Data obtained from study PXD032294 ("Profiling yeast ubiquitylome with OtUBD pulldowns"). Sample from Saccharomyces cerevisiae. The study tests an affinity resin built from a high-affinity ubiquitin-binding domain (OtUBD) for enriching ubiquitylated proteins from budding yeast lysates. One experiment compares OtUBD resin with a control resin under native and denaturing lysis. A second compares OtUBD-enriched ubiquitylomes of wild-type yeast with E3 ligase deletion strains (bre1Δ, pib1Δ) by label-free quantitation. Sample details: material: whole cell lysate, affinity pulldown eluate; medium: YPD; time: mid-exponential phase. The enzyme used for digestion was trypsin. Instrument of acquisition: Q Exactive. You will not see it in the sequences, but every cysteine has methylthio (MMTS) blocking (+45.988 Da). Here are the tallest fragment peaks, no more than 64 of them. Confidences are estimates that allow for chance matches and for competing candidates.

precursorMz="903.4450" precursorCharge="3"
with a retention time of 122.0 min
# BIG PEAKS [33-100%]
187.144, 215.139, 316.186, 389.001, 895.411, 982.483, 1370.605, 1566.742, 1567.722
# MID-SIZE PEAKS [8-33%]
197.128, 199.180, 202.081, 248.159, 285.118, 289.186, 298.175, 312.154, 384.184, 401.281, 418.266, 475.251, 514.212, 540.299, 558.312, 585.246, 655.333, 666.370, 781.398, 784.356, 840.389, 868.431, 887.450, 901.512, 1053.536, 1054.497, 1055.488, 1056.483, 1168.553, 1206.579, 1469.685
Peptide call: NSTVSNGVLGAAAPVDSDANSDTFGLTK
Confidence: fairly high, 90%
Modifications: none | Chemical formula: C113H182N32O45 | Precursor mass error: +7.2 ppm | Intensity explained: 60% | Order not shown by the fragments: N1-S2, T3-A13, D16-S17, T23-F24, G25-L26, T27-K28
Peak labels: 187.144 (int. LT-CO), 197.128 (int. PV), 202.081 (b2), 215.139 (int. LT), 248.159 (y2), 285.118 (b3-H2O), 312.154 (int. PVD), 384.184 (b4-H2O), 418.266 (y4), 514.212 (int. PVDSD), 666.370 (y6), 781.398 (y7), 868.431 (y8), 982.483 (y9), 1053.536 (y10), 1054.497 (b12-NH3), 1168.553 (y11), 1370.605 (y13), 1469.685 (y14), 1566.742 (y15)